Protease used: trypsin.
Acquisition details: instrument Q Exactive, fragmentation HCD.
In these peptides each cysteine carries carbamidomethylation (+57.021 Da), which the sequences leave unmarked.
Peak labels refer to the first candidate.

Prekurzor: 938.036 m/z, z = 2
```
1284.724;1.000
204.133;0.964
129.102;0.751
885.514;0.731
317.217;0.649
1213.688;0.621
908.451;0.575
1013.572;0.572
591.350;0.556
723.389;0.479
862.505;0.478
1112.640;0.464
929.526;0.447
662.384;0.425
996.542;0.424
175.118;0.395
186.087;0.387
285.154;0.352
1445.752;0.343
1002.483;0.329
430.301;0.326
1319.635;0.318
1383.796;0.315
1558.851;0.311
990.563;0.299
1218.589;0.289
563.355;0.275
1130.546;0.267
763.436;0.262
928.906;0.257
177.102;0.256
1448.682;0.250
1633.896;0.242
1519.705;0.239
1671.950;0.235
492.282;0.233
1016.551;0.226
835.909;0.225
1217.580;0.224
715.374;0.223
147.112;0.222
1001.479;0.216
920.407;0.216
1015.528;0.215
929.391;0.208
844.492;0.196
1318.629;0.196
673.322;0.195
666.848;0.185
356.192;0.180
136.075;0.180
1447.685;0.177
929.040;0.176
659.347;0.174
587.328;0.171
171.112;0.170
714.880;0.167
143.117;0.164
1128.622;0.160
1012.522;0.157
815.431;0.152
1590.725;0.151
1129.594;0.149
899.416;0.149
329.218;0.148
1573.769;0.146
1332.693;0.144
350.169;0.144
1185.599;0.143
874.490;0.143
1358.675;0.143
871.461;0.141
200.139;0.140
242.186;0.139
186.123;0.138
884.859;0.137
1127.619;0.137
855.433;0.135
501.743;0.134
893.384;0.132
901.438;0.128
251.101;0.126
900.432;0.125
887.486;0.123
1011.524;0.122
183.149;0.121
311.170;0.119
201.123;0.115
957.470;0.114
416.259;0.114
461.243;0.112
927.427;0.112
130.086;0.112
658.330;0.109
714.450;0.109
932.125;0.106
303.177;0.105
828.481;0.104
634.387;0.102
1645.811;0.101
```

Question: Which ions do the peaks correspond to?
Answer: 129.102 [y1-18], 130.086 [y1-17], 136.075 [immonium Y], 143.117 [int. VA-28], 147.112 [y1], 171.112 [int. VA], 186.087 [int. QG], 186.123 [y2-18], 201.123 [int. LS], 204.133 [y2], 242.186 [b2], 251.101 [int. SY], 285.154 [int. VQG], 317.217 [y3], 329.218 [b3], 350.169 [int. SYV], 430.301 [y4], 492.282 [b4], 563.355 [a5], 591.350 [b5], 634.387 [a6], 658.330 [b13-17^2], 662.384 [b6], 666.848 [b13^2], 714.450 [y7], 714.880 [b14-17^2], 723.389 [b14^2], 763.436 [b7], 844.492 [b8-18], 862.505 [b8], 885.514 [y9], 929.040 [p-18^2], 929.526 [p-17^2], 990.563 [b9], 996.542 [y10-17], 1013.572 [y10], 1112.640 [y11], 1213.688 [y12], 1284.724 [y13], 1332.693 [b13], 1383.796 [y14], 1558.851 [b15], 1633.896 [y16], 1671.950 [b16]

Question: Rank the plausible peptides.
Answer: KLSYVATVQGNGNLLIGK
Probability: 0.99

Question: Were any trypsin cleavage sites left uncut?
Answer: Yes, 1: after K1.

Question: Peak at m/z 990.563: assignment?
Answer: The peak at m/z 990.563 is the ion b9, which here means the first 9 residues (KLSYVATVQ), charge 1+.

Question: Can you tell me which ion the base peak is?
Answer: The ion observed at m/z 1284.724 is y13. It represents the last 13 residues (ATVQGNGNLLIGK), charge 1+.